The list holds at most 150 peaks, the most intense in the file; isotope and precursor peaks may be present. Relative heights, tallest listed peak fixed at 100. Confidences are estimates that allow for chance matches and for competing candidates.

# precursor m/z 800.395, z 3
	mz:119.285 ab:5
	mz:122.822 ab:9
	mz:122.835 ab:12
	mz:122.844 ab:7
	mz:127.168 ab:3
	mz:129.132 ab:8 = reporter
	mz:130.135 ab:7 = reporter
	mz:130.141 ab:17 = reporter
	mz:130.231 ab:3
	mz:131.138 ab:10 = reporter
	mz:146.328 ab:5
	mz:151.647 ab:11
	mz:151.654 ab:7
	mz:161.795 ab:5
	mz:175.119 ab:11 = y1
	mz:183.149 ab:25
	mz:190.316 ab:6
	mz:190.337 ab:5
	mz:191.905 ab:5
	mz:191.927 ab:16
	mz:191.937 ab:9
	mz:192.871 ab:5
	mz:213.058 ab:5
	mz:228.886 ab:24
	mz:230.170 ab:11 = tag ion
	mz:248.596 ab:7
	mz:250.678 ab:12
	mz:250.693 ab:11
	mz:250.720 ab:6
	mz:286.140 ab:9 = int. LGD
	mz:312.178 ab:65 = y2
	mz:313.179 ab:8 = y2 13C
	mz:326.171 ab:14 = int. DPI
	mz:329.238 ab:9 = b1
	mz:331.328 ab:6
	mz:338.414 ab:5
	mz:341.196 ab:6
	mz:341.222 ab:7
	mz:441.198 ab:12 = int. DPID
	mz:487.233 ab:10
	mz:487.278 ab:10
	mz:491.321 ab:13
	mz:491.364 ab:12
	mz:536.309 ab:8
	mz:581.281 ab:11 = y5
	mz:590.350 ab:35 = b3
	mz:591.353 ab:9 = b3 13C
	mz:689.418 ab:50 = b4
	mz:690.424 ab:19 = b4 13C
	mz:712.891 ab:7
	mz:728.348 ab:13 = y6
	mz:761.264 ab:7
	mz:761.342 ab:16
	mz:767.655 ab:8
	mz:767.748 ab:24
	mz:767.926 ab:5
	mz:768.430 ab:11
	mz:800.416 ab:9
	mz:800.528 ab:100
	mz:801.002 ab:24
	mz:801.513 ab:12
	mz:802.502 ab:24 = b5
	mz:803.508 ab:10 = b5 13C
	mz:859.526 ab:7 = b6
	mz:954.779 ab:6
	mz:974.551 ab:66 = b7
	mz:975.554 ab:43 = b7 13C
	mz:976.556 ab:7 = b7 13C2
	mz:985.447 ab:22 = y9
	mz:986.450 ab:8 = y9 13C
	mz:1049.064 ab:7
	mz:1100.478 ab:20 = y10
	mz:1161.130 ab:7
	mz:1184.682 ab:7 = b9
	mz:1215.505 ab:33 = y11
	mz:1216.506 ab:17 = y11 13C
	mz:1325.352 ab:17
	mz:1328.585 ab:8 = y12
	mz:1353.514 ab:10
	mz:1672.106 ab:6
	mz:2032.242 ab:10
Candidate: (tmt)-VFNVLGDPIDDGEAFGPDHR (0.90)
Mods: a TMT 6/10/11-plex tag on the N-terminus
Molecular formula: C104[13C]4H160N27[15N]O34
Monoisotopic mass: 2398.1756 Da
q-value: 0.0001
Protein match: ATP synthase subunit beta (atpD, A0A171J9P8)
Location: 92-111
Measured neutral mass: 2398.163 Da
Order taken from the database: F2-N3, G12-A14, G16-D18

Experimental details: Derived from Lacticaseibacillus rhamnosus. Sample details: strain: BS-Pro-8 (KCTC 15876BP); material: bacterial vesicles (extracellular vesicles and cell-derived vesicles, pooled); method: TMT 6-plex, nano-LC C18, Orbitrap Exploris 480; tmt channels: extracellular vesicles and cell-derived vesicles. Digest: trypsin. The method of fragmentation was HCD.